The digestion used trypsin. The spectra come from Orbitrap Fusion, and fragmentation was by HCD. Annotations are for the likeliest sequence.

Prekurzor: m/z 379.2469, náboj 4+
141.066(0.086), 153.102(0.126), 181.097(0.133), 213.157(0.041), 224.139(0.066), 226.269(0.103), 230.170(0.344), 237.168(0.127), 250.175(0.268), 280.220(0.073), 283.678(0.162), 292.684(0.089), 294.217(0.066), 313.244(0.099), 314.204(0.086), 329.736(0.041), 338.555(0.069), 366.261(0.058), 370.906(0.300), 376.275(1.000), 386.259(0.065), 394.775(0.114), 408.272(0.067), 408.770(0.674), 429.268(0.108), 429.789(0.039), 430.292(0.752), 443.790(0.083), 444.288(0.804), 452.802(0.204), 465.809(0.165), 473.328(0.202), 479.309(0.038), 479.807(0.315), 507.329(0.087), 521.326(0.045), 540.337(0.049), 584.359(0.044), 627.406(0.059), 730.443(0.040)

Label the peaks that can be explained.
y1 +K(+229.16) (376.275), y2 +P (473.328), y2^2+ (237.168), y4 +AT(-18.01) (627.406), y4^2+ (314.204), b1^2+ +(+229.16)-K(+229.16) (294.217), b2^2+ +A (329.736), b4^2+ +TG (408.770), b5^2+ +A (444.288), b6^2+ +A (479.807), b7^2+ +T(-18.01) (521.326), internal T(-18.01)P-CO (153.102), internal T(-18.01)P (181.097), tag ion (230.170)

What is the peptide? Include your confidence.
(+229.16)-K(+229.16)ATGAAT(-18.01)PK(+229.16) 90%

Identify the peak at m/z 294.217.
That's b1^2+ at m/z 294.217, in other words the first residue (K), charge 2+.